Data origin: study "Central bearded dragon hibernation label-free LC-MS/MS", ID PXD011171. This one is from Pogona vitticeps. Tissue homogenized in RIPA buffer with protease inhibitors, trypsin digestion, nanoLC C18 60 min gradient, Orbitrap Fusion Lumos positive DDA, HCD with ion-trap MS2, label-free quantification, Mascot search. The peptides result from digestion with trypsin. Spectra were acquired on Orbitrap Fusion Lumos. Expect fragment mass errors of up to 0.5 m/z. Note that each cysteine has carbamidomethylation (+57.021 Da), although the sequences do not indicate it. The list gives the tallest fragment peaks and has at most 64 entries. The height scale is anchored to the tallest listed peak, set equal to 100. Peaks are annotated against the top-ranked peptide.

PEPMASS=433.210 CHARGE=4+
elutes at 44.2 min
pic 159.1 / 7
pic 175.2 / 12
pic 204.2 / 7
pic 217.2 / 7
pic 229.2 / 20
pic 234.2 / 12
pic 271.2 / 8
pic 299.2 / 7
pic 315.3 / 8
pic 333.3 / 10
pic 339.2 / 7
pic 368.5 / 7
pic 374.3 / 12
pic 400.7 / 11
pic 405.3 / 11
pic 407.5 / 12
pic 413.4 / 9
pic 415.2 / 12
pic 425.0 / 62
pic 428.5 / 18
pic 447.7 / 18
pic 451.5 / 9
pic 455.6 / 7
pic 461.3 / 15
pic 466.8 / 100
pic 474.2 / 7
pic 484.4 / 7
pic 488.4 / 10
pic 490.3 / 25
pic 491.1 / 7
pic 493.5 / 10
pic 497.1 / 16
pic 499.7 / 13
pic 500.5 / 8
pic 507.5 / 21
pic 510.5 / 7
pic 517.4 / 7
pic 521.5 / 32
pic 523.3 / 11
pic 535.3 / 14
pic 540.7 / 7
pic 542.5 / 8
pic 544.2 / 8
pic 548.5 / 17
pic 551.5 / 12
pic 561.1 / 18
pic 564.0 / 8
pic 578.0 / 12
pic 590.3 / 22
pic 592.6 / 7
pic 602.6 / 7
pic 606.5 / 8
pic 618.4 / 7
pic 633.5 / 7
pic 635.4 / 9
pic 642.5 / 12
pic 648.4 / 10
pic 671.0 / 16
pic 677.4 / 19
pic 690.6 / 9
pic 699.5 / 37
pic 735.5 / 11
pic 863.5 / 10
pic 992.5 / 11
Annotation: 466.8: y12+++ or b12+++ | 425.0: b8-H2O++ | 699.5: y12++ or b12++ | 590.3: y5 | 677.4: y6 | 561.1: y9++ | 447.7: y11+++ | 671.0: y11++ | 497.1: y8++ | 461.3: y4 | 234.2: a2 | 642.5: y10++ | 374.3: y9+++ | 992.5: y8 | 863.5: y7 | 333.3: y3 or b3 | 690.6: b12-H2O++ or y12-H2O++ | 635.4: b11++ | 315.3: b3-H2O or y3-H2O | 204.2: y2 | 633.5: y10-H2O++ | 159.1: imm(W) | 339.2: y6++
Top candidate: NFAGGYKEWSEKEGK
ID confidence: confident, 99%
Other possibilities: -
Mods: none
Elemental formula: C78H112N20O25
Theoretical neutral mass: 1728.8107 Da
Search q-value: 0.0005
From protein: Thiosulfate:glutathione sulfurtransferase (TSTD1, A0ABM5F3E9)
Residues: 135-149
Taxon: Pogona vitticeps
Measured neutral mass: 1728.811 Da
Residues the ladder does not order: N1-G4, K12-E13, G14-K15